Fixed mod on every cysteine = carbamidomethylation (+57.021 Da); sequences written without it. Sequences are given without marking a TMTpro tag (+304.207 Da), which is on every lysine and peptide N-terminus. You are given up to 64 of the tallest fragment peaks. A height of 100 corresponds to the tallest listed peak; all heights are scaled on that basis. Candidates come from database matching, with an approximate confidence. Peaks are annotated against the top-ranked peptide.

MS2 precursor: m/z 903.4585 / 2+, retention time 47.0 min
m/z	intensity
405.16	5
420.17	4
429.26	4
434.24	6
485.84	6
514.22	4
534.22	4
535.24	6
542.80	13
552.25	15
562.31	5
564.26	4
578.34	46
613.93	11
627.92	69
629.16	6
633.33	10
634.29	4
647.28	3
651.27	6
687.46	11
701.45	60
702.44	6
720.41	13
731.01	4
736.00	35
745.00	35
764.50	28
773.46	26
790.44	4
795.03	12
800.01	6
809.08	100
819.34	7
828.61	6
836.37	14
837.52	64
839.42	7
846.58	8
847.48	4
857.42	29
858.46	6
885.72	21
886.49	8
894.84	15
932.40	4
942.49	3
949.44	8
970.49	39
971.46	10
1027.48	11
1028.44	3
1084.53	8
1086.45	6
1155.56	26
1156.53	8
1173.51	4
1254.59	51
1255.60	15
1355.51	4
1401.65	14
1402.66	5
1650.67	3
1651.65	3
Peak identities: 405.16 [y5], 552.25 [y6], 651.27 [y7], 836.37 [y10], 949.44 [y11], 1086.45 [y12], 1173.51 [y13], 434.24 [b1], 562.31 [b2], 633.33 [b3], 720.41 [b4], 857.42 [b5], 970.49 [b6], 1027.48 [b7], 1084.53 [b8], 542.80 [b8++], 1155.56 [b9], 1254.59 [b10], 627.92 [b10++], 1401.65 [b11], 701.45 [b11++], 745.00 [b12++], 773.46 [b13++], 809.08 [b14++], 837.52 [b15++], 819.34 [y10-NH3], 932.40 [y11-NH3], 613.93 [y14-H2O++], 1355.51 [y15-NH3], 839.42 [b5-H2O], 736.00 [b12-H2O++], 764.50 [b13-H2O++], 942.49 [a6], 578.34 [b9++ or y13-H2O++], 858.46 [b5 13C], 971.46 [b6 13C], 1028.44 [b7 13C], 1255.60 [b10 13C], 1402.66 [b11 13C]
Best hit: EQASHLGGAVFSGAGN - confident, 99%
Modifications: only the fixed ones | Calculated monoisotopic mass: 1804.9029 Da | Matched intensity: 83% | Protein match: Beta-synuclein (SNCB, Q16143) | Protein positions: 61-76 | Organism: Homo sapiens | Measured neutral mass: 1804.902 Da | Specificity: one end was not made by the enzyme | Residues whose order the peaks leave open: none

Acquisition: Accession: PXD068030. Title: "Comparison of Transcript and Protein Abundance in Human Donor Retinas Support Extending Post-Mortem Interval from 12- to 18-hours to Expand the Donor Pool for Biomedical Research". The biological source of the sample is Homo sapiens. Recorded for this sample: material: retina (macular punch inferior to fovea); mixed in multiplex: post-mortem interval 12 h and 18 h, 7 donors; fraction: high pH fraction 22% acetonitrile. Digestion protease: trypsin. How were the spectra acquired? On Orbitrap Eclipse, using CID. MS2 resolution: low (0.5 m/z tolerance).